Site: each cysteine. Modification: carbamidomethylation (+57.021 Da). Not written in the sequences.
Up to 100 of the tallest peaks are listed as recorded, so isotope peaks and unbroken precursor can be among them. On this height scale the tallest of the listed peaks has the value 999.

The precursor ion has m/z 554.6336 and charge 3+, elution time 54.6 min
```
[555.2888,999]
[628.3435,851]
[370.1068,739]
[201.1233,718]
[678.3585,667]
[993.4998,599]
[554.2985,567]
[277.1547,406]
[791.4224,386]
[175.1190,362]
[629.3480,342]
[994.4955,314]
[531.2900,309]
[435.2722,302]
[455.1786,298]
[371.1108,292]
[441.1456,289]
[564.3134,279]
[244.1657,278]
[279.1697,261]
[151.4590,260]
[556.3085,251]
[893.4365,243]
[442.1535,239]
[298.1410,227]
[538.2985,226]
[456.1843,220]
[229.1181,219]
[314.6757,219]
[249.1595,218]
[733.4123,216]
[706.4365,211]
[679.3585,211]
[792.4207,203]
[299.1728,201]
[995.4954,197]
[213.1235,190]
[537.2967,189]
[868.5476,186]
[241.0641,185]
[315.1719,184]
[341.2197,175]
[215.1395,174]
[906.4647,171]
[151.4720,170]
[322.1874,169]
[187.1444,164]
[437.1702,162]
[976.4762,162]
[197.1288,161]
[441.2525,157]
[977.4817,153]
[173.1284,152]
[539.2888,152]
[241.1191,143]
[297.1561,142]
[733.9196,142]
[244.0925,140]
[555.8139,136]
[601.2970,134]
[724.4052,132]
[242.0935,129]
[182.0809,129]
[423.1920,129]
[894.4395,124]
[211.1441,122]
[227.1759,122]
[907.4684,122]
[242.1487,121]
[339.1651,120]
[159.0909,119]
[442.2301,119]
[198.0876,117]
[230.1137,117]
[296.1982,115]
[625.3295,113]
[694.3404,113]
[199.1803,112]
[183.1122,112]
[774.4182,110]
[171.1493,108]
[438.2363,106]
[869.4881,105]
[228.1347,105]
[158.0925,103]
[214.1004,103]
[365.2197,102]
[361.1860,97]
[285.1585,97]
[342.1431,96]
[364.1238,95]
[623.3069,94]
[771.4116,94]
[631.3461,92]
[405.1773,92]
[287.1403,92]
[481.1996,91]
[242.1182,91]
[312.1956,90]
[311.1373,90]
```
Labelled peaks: 175.12 -> y1 +R; 322.19 -> y2 +F; 435.27 -> y3 +I; 564.31 -> y4 +E; 678.36 -> y5 +N; 906.46 -> y7 +DL; 993.50 -> y8 +S; 242.15 -> b2 +QI; 341.22 -> b3 +V; 556.31 -> b5 +QS; 158.09 -> y1-NH3; 774.42 -> y6-NH3; 976.48 -> y8-NH3; 538.30 -> b5-H2O; 539.29 -> b5-NH3; 679.36 -> y5 iso1; 907.47 -> y7 iso1; 977.48 -> y8-NH3 iso1; 994.50 -> y8 iso1; 995.50 -> y8 iso2
Rank 1: QIVQSISDLNEIFR
Reliability: confident
Modified residues: none | Matched intensity: 23% | Protein's organism: Homo sapiens | Neutral mass: 1660.879 Da | Order not fixed by the main ion series: Q1-I2, Q4-S5, D8-L9

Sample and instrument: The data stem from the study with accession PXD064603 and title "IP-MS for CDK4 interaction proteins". The sample originates from Homo sapiens. Recorded for this sample: strain: HEK-293T; material: cells; genotype: Flag-CDK4 overexpression; treatment: anti-Flag immunoprecipitation; time: 48 h after transfection; extract: Flag M2-agarose pull-down, SDS-PAGE. Proteins were subjected to digestion with trypsin. Instrument: Orbitrap Fusion Lumos, HCD.